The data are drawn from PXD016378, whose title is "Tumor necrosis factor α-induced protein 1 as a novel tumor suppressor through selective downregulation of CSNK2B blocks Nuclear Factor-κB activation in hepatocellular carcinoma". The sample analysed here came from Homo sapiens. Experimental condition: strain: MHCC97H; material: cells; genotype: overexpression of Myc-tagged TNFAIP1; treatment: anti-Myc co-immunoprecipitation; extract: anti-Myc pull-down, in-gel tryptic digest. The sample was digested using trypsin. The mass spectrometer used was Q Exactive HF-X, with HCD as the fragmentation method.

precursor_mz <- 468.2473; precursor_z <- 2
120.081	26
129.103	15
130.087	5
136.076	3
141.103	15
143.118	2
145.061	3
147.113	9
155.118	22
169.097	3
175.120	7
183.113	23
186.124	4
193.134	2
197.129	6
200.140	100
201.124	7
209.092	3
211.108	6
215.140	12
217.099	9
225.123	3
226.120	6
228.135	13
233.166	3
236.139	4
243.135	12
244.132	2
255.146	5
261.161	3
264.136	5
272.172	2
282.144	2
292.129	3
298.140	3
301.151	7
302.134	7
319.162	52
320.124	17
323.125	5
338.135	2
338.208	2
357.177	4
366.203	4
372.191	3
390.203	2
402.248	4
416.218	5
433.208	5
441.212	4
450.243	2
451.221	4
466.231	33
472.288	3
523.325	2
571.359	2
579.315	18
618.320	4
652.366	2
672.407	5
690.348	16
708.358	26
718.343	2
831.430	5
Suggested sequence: NIELFD[Carbamidomethyl]K
Probability correct: 0.90
Other possibilities: -
Formula: C42H66N10O14
Precursor error: +4.3 ppm
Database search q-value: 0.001
Measured neutral mass: 934.480 Da
Residues whose order the peaks leave open: N1-I2
Peak assignments: y1 147.113, y2 319.162, y3 466.231, y4 579.315, y5 708.358, b2 228.135, b3 357.177, y1-H2O 129.103, y1-NH3 130.087, y2-H2O 301.151, y2-NH3 302.134, y5-H2O 690.348, b2-NH3 211.108, a2 200.140, IE-CO internal 215.140, IE-H2O internal 225.123, LF-CO internal 233.166, IE internal 243.135, LF internal 261.161, FD[Carbamidomethyl]-CO internal 292.129, FD[Carbamidomethyl] internal 320.124, ELF-H2O internal 372.191, ELF internal 390.203, LFD[Carbamidomethyl] internal 433.208, immonium F 120.081